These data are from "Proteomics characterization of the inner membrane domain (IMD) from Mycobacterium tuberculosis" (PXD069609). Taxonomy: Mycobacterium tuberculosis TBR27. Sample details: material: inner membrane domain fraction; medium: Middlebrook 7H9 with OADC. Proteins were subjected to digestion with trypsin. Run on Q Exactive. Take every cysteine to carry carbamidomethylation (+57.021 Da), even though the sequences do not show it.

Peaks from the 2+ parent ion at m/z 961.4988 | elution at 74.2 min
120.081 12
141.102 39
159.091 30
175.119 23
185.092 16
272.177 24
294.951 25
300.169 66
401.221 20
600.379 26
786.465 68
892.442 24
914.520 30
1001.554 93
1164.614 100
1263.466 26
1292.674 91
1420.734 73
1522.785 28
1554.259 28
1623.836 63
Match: IWTTGAQYSQWGALLAR
How sure: very high
Runners-up: none in contention
Chemical formula: C89H132N24O24
Share of listed intensity explained: 71%
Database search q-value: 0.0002
Neutral mass: 1920.983 Da
Explained peaks:
m/z 175.119: y1+
m/z 600.379: y6+
m/z 786.465: y7+
m/z 914.520: y8+
m/z 1001.554: y9+
m/z 1164.614: y10+
m/z 1292.674: y11+
m/z 1420.734: y13+
m/z 300.169: b2+
m/z 401.221: b3+
m/z 272.177: a2+
m/z 159.091: W immonium